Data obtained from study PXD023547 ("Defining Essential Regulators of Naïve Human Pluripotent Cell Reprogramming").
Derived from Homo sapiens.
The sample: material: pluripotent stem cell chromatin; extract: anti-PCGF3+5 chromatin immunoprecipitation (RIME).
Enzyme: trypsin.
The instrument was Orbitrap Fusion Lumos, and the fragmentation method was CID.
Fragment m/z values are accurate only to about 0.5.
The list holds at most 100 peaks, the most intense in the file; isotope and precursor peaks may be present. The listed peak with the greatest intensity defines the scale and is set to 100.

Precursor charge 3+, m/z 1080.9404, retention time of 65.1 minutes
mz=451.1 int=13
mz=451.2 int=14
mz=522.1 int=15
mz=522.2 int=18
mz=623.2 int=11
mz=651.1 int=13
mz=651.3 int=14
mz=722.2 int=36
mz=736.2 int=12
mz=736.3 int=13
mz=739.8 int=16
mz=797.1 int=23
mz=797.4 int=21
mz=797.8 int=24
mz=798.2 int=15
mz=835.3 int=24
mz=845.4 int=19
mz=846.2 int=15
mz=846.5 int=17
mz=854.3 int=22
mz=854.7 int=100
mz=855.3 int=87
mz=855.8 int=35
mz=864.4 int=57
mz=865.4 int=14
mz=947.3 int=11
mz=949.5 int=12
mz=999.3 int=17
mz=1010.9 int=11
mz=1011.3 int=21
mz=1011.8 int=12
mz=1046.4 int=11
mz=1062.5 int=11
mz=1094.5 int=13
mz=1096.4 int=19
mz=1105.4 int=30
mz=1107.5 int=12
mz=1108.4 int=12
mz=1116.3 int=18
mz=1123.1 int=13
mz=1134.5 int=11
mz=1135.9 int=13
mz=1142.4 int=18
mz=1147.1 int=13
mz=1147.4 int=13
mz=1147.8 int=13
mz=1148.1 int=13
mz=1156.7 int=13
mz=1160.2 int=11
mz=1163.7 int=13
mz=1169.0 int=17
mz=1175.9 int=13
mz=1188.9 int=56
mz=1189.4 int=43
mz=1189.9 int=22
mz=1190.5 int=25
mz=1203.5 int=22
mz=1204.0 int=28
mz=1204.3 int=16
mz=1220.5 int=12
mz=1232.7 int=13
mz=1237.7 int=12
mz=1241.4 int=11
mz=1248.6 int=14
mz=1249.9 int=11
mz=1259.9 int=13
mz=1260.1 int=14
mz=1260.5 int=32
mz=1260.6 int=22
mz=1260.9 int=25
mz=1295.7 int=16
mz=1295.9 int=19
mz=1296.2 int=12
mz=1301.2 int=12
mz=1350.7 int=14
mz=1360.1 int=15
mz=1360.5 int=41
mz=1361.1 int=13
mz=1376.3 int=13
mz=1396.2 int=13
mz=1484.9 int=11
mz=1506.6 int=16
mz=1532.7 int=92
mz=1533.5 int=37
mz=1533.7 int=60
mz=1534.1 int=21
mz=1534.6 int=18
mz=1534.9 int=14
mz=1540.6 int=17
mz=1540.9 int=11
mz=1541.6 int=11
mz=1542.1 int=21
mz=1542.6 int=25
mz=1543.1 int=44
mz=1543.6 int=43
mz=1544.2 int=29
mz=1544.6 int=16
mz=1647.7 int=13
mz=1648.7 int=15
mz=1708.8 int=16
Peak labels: 451.2 y1, 522.2 y2, 651.3 y3, 722.2 y4, 835.3 y5, 1062.5 y7, 1220.5 y9, 1532.7 y12, 1647.7 y13, 1188.9 y17(2+), 623.2 b3, 736.3 b4, 864.4 b5, 1046.4 b7, 739.8 b8(2+), 797.4 b9(2+), 1708.8 b10, 854.7 b10(2+), 1010.9 b13(2+), 1147.1 b16(2+), 1260.5 b18(2+), 1295.7 b19(2+), 1360.5 b20(2+), 1203.5 b17(2+) or y9-NH3, 865.4 b5 M+1, 1533.5 y12 M+1, 1648.7 y13 M+1
Match: (+304.21)-NGFIQS(-18.01)LK(+304.21)DDPSQSANLLAEAK(+304.21) - likely; else (+304.21)-NGFIQSLK(+304.21)D(-18.01)DPSQSANLLAEAK(+304.21) - unlikely
Source protein: Immunoglobulin G-binding protein A (spa, P38507); Measured neutral mass: 3239.799 Da